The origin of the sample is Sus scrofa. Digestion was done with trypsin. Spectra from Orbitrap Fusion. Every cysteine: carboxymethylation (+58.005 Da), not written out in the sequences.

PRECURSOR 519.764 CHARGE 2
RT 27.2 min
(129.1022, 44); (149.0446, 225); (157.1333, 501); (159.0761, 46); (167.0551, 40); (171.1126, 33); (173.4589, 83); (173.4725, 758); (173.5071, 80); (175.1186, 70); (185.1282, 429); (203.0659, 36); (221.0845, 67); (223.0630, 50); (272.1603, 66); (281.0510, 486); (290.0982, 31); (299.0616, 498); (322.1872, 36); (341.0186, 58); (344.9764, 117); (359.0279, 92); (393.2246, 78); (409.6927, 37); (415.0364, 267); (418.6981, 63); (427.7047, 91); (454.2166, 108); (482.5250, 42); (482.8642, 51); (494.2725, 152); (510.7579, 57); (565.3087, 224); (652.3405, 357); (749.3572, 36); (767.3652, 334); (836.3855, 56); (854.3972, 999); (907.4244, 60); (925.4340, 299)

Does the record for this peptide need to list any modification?
Yes. Reportable: deamidation on N4.

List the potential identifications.
IASN(+0.98)SATAFR
Estimated confidence: 0.99

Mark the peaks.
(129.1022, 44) ?; (149.0446, 225) ?; (157.1333, 501) a2; (159.0761, 46) int. AS; (167.0551, 40) ?; (171.1126, 33) ?; (173.4589, 83) ?; (173.4725, 758) ?; (173.5071, 80) ?; (175.1186, 70) y1; (185.1282, 429) b2; (203.0659, 36) int. SN(+0.98); (221.0845, 67) ?; (223.0630, 50) ?; (272.1603, 66) b3; (281.0510, 486) ?; (290.0982, 31) int. SN(+0.98)S; (299.0616, 498) ?; (322.1872, 36) y2; (341.0186, 58) ?; (344.9764, 117) ?; (359.0279, 92) ?; (393.2246, 78) y3; (409.6927, 37) ?; (415.0364, 267) ?; (418.6981, 63) y8-H2O++; (427.7047, 91) y8++; (454.2166, 108) y9-H2O++; (482.5250, 42) ?; (482.8642, 51) ?; (494.2725, 152) y4; (510.7579, 57) precursor-H2O++; (565.3087, 224) y5; (652.3405, 357) y6; (749.3572, 36) y7-H2O; (767.3652, 334) y7; (836.3855, 56) y8-H2O; (854.3972, 999) y8; (907.4244, 60) y9-H2O; (925.4340, 299) y9